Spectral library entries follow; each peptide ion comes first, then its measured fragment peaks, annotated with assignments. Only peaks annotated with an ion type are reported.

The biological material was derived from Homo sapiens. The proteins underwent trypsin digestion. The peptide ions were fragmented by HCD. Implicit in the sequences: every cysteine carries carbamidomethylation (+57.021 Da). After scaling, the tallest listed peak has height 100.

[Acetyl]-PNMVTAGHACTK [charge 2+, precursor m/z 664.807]
112.075, 100 a1
845.392, 66 y8
254.113, 51 b2
385.154, 38 b3
1189.539, 28 y11
944.460, 28 y9
1075.495, 25 y10
744.344, 16 y7
673.310, 13 y6
408.188, 11 y3
236.103, 11 b2-H2O
479.226, 10 y4
616.291, 9 y5
484.225, 8 b4
367.143, 7 b3-H2O
226.117, 7 a2
129.101, 6 y1-H2O
147.112, 5 y1
248.160, 5 y2
110.070, 5 H immonium
827.391, 4 y8-H2O
368.121, 4 b3-NH3
130.086, 3 y1-NH3
Estimated confidence: 99%